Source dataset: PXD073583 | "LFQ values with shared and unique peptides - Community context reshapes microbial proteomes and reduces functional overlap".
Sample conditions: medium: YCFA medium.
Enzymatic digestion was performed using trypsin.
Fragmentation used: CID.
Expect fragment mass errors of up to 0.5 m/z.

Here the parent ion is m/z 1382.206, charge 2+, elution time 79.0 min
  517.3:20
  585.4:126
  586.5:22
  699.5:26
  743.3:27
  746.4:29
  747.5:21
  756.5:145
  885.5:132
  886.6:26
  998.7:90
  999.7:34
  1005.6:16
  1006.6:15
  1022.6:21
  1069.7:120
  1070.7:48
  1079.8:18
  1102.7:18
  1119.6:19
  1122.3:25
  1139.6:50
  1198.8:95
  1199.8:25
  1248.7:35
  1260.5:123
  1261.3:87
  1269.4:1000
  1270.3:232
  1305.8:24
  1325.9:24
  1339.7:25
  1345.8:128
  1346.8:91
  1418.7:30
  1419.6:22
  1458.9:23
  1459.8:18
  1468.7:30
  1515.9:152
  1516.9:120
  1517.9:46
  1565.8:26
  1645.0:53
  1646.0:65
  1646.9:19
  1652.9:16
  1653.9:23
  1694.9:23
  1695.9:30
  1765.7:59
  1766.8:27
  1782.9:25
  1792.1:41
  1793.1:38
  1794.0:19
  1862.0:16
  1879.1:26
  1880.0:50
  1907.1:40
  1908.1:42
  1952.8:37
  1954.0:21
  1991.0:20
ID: ILPYQQNDFEGLFEALEGNPVTIR
Certainty: very strong
Calculated mass: 2762.3915 Da
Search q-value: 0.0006
Protein: Pyruvate, phosphate dikinase (SAMN02745229_00955, A0A1M5W8Z3)
Protein positions: 597-620
Protein's organism: Butyrivibrio fibrisolvens
Fragment ions: y5 at 585.4; y5 M+1 at 586.5; y6 at 699.5; y7 at 756.5; y8 at 885.5; y8 M+1 at 886.6; y9 at 998.7; y9 M+1 at 999.7; y10 at 1069.7; y10 M+1 at 1070.7; b9 at 1119.6; y11 at 1198.8; y11 M+1 at 1199.8; b10 at 1248.7; y22²⁺ at 1269.4; b11 at 1305.8; y23²⁺ at 1325.9; y12 at 1345.8; y12 M+1 at 1346.8; b12 at 1418.7; b12 M+1 at 1419.6; y13 at 1458.9; y13 M+1 at 1459.8; y14 at 1515.9; y14 M+1 at 1516.9; b13 at 1565.8; y15 at 1645.0; y15 M+1 at 1646.0; b14 at 1694.9; y16 at 1792.1; y16 M+1 at 1793.1; b16-NH3 at 1862.0; b16 at 1879.1; y17 at 1907.1; y17 M+1 at 1908.1